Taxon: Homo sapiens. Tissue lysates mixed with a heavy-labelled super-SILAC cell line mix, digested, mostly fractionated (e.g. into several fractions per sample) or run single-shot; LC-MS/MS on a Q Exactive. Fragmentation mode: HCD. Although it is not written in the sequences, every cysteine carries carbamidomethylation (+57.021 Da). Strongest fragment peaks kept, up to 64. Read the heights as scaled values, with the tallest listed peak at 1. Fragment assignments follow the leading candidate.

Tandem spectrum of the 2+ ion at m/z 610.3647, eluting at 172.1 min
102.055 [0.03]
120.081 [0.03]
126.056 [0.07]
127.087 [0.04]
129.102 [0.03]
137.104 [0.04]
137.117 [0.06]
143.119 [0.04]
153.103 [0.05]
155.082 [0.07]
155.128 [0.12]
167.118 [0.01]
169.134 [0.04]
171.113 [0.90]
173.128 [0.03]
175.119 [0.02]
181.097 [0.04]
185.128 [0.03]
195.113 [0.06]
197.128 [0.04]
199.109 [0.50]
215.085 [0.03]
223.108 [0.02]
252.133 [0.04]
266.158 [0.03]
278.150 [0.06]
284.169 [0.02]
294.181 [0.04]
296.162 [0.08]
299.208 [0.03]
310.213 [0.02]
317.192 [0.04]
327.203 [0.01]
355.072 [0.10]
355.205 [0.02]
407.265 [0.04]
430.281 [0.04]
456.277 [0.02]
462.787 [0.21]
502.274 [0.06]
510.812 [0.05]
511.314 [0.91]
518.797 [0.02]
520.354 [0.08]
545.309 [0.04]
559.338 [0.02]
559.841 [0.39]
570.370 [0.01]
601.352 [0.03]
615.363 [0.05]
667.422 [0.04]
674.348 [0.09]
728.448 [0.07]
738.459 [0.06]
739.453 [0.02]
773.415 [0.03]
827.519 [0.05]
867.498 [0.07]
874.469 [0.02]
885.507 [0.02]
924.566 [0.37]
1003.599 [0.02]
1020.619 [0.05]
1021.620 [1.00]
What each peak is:
167.118,int. PP-CO
169.134,int. PV-CO
175.119,y1
195.113,int. PP
197.128,int. PV
294.181,int. PPV
310.213,int. PVL
317.192,y3
407.265,int. PPVL
462.787,y9^2+
502.274,y5
511.314,y10^2+
520.354,int. PPVLL
615.363,y6
728.448,y7
827.519,y8
924.566,y9
1021.620,y10
Ranked matches:
#1 (+42.01)-RPPVLLQGAAR (0.90)
Chemical formula: C54H94N18O14
Error: -4.0 ppm
Bonds covered: 8 of 10
Order not shown by the fragments: Q7-G8